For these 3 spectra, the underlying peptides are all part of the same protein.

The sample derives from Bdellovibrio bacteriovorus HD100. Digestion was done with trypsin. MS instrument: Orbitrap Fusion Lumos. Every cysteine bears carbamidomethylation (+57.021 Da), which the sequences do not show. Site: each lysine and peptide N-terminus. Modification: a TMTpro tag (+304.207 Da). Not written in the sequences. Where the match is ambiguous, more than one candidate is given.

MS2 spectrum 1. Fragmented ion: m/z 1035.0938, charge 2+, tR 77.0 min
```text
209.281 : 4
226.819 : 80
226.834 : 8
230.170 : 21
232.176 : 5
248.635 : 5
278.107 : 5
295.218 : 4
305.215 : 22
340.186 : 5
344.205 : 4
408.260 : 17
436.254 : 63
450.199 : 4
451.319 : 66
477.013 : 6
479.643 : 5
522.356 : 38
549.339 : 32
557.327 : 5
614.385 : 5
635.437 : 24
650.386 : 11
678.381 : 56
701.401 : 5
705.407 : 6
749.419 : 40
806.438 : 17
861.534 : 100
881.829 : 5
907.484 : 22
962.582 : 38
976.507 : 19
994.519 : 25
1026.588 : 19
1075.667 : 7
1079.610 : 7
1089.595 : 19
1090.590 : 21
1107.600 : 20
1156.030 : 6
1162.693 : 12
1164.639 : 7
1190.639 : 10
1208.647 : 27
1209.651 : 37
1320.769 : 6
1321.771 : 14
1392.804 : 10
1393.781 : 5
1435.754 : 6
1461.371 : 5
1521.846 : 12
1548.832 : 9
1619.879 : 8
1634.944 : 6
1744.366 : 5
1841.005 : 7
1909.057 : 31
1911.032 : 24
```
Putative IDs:
- MLEAGTSITPELAK (99%)
Fragment annotation:
```text
209.281 : 4 "none"
226.819 : 80 "none"
226.834 : 8 "none"
230.170 : 21 "none"
232.176 : 5 "none"
248.635 : 5 "none"
278.107 : 5 "none"
295.218 : 4 "none"
305.215 : 22 "cleaved tag"
340.186 : 5 "PEL internal"
344.205 : 4 "none"
408.260 : 17 "a1+"
436.254 : 63 "b1+"
450.199 : 4 "none"
451.319 : 66 "y1+"
477.013 : 6 "none"
479.643 : 5 "none"
522.356 : 38 "y2+"
549.339 : 32 "b2+"
557.327 : 5 "none"
614.385 : 5 "none"
635.437 : 24 "y3+"
650.386 : 11 "a3+"
678.381 : 56 "b3+"
701.401 : 5 "none"
705.407 : 6 "none"
749.419 : 40 "b4+"
806.438 : 17 "b5+"
861.534 : 100 "y5+"
881.829 : 5 "none"
907.484 : 22 "b6+"
962.582 : 38 "y6+"
976.507 : 19 "b7-H2O+"
994.519 : 25 "b7+"
1026.588 : 19 "parent-NH3++"
1075.667 : 7 "y7+"
1079.610 : 7 "a8+"
1089.595 : 19 "b8-H2O+"
1090.590 : 21 "b8-H2O+ 13C"
1107.600 : 20 "b8+"
1156.030 : 6 "none"
1162.693 : 12 "y8+"
1164.639 : 7 "none"
1190.639 : 10 "b9-H2O+"
1208.647 : 27 "b9+"
1209.651 : 37 "b9+ 13C"
1320.769 : 6 "y10+"
1321.771 : 14 "none"
1392.804 : 10 "none"
1393.781 : 5 "none"
1435.754 : 6 "none"
1461.371 : 5 "none"
1521.846 : 12 "none"
1548.832 : 9 "none"
1619.879 : 8 "none"
1634.944 : 6 "none"
1744.366 : 5 "none"
1841.005 : 7 "none"
1909.057 : 31 "none"
1911.032 : 24 "none"
```

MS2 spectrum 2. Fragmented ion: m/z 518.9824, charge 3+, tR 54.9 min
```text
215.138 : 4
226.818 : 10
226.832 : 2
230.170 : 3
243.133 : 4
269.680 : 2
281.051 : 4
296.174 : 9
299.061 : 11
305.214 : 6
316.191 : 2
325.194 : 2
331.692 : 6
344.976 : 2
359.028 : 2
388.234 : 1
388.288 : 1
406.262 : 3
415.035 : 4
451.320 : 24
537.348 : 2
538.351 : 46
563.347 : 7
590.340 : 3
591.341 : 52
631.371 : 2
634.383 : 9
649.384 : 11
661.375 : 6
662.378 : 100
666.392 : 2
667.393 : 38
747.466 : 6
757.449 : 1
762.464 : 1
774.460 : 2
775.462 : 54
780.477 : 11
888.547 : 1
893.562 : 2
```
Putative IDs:
- TNAALIESK (99%)
Fragment annotation:
```text
215.138 : 4 "IE-CO internal"
226.818 : 10 "none"
226.832 : 2 "none"
230.170 : 3 "none"
243.133 : 4 "IE internal"
269.680 : 2 "y2++"
281.051 : 4 "none"
296.174 : 9 "none"
299.061 : 11 "none"
305.214 : 6 "cleaved tag"
316.191 : 2 "none"
325.194 : 2 "y3-H2O++"
331.692 : 6 "none"
344.976 : 2 "none"
359.028 : 2 "none"
388.234 : 1 "none"
388.288 : 1 "none"
406.262 : 3 "b1+"
415.035 : 4 "none"
451.320 : 24 "y1+"
537.348 : 2 "none"
538.351 : 46 "y2+"
563.347 : 7 "a3+"
590.340 : 3 "none"
591.341 : 52 "b3+"
631.371 : 2 "none"
634.383 : 9 "a4+"
649.384 : 11 "y3-H2O+"
661.375 : 6 "none"
662.378 : 100 "b4+"
666.392 : 2 "none"
667.393 : 38 "y3+"
747.466 : 6 "a5+"
757.449 : 1 "b5-H2O+"
762.464 : 1 "y4-H2O+"
774.460 : 2 "none"
775.462 : 54 "b5+"
780.477 : 11 "y4+"
888.547 : 1 "b6+"
893.562 : 2 "y5+"
```

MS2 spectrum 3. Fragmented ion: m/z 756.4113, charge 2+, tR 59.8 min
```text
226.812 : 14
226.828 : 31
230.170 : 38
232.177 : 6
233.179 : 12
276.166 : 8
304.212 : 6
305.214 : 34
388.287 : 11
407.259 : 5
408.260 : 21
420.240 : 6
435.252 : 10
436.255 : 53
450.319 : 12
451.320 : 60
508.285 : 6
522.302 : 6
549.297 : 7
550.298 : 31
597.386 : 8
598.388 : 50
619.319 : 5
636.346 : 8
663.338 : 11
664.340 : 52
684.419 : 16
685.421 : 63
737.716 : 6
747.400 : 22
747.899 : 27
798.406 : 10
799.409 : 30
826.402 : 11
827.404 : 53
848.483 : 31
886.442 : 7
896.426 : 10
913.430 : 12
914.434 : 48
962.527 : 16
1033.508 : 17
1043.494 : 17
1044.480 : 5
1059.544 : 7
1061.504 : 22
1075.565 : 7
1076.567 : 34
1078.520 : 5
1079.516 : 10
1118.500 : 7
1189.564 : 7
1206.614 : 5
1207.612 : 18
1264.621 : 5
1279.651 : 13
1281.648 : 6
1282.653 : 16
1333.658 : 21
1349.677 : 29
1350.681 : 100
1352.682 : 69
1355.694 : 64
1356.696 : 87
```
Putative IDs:
- MNNYSFK (99%)
Fragment annotation:
```text
226.812 : 14 "none"
226.828 : 31 "none"
230.170 : 38 "none"
232.177 : 6 "none"
233.179 : 12 "none"
276.166 : 8 "none"
304.212 : 6 "none"
305.214 : 34 "cleaved tag"
388.287 : 11 "none"
407.259 : 5 "none"
408.260 : 21 "a1+"
420.240 : 6 "none"
435.252 : 10 "none"
436.255 : 53 "b1+"
450.319 : 12 "none"
451.320 : 60 "y1+"
508.285 : 6 "none"
522.302 : 6 "a2+"
549.297 : 7 "none"
550.298 : 31 "b2+"
597.386 : 8 "none"
598.388 : 50 "y2+"
619.319 : 5 "none"
636.346 : 8 "a3+"
663.338 : 11 "none"
664.340 : 52 "b3+"
684.419 : 16 "none"
685.421 : 63 "y3+"
737.716 : 6 "none"
747.400 : 22 "parent-H2O++"
747.899 : 27 "parent-NH3++"
798.406 : 10 "none"
799.409 : 30 "a4+"
826.402 : 11 "none"
827.404 : 53 "b4+"
848.483 : 31 "y4+"
886.442 : 7 "a5+"
896.426 : 10 "b5-H2O+"
913.430 : 12 "none"
914.434 : 48 "b5+"
962.527 : 16 "y5+"
1033.508 : 17 "a6+"
1043.494 : 17 "b6-H2O+"
1044.480 : 5 "b6-NH3+"
1059.544 : 7 "y6-NH3+"
1061.504 : 22 "b6+"
1075.565 : 7 "none"
1076.567 : 34 "y6+"
1078.520 : 5 "none"
1079.516 : 10 "none"
1118.500 : 7 "none"
1189.564 : 7 "none"
1206.614 : 5 "none"
1207.612 : 18 "none"
1264.621 : 5 "none"
1279.651 : 13 "none"
1281.648 : 6 "none"
1282.653 : 16 "none"
1333.658 : 21 "none"
1349.677 : 29 "none"
1350.681 : 100 "none"
1352.682 : 69 "none"
1355.694 : 64 "none"
1356.696 : 87 "none"
```

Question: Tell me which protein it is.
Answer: Putative Ni,Fe-hydrogenase I cytochrome b subunit (Bd1410, Q6MN52).

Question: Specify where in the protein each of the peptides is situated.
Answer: MNNYSFK (1-7), TNAALIESK (43-51), MLEAGTSITPELAK (52-65).

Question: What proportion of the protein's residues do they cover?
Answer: Coverage = 30/214 residues = 14%.